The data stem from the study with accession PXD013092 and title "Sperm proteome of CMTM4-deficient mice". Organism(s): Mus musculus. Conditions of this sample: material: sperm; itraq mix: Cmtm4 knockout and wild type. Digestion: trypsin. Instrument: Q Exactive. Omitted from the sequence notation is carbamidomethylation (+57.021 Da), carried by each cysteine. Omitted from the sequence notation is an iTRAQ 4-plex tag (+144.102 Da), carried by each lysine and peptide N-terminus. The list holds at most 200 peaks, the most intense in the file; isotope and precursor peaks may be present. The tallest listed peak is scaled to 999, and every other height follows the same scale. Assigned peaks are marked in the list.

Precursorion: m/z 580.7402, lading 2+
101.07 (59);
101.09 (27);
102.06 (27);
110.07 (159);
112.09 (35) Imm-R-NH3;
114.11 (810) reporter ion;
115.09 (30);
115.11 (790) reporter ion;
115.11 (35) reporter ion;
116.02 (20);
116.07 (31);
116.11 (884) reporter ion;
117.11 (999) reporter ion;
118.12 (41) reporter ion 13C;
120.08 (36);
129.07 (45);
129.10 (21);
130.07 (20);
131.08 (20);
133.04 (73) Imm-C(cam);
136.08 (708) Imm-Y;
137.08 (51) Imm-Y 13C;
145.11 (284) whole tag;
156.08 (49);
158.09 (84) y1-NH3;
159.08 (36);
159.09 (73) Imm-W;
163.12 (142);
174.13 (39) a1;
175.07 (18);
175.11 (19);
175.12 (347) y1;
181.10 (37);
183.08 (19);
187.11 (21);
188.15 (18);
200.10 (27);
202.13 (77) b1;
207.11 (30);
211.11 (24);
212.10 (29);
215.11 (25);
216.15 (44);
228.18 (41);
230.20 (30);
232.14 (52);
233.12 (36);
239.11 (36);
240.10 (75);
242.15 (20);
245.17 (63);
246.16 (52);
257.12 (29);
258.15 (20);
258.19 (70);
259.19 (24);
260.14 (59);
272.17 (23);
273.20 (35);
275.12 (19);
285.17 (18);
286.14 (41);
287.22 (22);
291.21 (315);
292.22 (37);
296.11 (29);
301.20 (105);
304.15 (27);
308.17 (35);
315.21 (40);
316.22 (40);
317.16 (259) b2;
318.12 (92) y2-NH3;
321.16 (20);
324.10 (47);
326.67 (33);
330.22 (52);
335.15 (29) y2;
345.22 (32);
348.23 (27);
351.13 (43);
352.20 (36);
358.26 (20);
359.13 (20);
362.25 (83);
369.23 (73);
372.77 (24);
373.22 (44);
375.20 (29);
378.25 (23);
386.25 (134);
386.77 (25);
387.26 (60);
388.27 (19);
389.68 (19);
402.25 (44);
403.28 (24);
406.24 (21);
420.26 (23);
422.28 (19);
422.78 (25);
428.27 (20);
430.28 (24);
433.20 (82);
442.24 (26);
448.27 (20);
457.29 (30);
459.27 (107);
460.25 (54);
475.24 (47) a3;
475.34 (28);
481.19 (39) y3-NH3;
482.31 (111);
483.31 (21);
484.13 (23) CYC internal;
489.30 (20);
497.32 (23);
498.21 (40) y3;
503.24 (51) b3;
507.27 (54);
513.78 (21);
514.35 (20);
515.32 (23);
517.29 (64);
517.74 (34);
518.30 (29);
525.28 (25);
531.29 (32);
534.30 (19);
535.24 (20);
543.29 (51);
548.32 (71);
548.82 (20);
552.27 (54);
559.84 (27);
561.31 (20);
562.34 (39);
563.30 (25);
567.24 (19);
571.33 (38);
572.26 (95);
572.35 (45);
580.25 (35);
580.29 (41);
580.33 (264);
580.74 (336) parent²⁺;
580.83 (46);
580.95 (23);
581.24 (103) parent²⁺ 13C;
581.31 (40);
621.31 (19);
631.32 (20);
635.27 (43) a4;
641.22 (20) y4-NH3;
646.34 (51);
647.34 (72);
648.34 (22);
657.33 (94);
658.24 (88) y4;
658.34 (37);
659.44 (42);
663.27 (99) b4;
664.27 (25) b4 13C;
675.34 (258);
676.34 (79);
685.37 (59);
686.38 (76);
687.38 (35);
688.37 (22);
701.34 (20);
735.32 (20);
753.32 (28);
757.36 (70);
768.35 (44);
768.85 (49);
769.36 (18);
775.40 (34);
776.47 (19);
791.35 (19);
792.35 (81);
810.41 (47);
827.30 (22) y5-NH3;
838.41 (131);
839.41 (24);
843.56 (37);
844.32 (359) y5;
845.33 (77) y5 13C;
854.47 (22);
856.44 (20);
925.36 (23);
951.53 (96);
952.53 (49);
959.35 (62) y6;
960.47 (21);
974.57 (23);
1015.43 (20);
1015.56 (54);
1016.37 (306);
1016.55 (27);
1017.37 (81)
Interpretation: GDWCYCR
Confidence: 0.99
Mods: only the fixed ones | Calculated mass: 1159.4661 Da | Precursor mass error: -0.2 ppm | Backbone bonds with an ion: 6 of 6 | Neutral mass: 1159.466 Da | Order taken from the database: none